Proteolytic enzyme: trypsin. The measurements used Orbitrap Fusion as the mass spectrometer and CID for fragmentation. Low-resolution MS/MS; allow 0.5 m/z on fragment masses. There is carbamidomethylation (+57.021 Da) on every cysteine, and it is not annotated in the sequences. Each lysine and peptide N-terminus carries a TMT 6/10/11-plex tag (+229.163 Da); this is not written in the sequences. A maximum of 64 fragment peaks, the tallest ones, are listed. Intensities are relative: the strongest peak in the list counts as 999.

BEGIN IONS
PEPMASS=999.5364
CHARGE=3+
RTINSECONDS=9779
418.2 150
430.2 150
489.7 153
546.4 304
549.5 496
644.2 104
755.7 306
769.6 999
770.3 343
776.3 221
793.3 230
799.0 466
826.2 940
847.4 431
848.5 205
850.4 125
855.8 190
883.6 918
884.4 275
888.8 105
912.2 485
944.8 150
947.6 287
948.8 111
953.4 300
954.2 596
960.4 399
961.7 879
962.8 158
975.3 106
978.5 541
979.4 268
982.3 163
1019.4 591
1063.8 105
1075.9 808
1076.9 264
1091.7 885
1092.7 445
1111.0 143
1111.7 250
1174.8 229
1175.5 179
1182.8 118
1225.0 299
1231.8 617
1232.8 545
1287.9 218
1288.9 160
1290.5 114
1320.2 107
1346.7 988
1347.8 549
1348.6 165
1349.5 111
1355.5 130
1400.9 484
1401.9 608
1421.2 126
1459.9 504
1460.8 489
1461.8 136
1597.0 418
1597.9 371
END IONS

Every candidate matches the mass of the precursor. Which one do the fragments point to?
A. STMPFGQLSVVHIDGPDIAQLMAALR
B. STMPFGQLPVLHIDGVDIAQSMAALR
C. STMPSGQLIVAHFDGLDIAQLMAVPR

Answer: B

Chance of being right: 0.99
Ions assigned:
- 769.6: b12(2+)
- 1346.7: y13
- 826.2: b13(2+)
- 883.6: b14(2+)
- 1091.7: b8
- 961.7: b16(2+)
- 1075.9: b18(2+)
- 1231.8: y12
- 1019.4: b17(2+)
- 1347.8: y13+i
- 1232.8: y12+i
- 978.5: b7
- 1459.9: y14
- 549.5: b3
- 1460.8: y14+i
- 912.2: b15(2+)
- 1400.9: b11
- 799.0: y15(2+)
- 1092.7: b8+i
- 847.4: y8
- 1597.0: y15
- 960.4: y9
- 1597.9: y15+i
- 953.4: y18(2+)
- 1225.0: y23(2+)
- 979.4: b7+i
- 793.3: b5
- 1174.8: y11
- 776.3: y7
- 1287.9: b10
- 848.5: y8+i
- 855.8: y16(2+)
- 1175.5: b20(2+)
- 1288.9: b10+i
- 418.2: b2
- 430.2: y4
- 944.8: y18-H2O(2+)
- 1355.5: b24(2+)
- 850.4: b6
- 1290.5: y24(2+)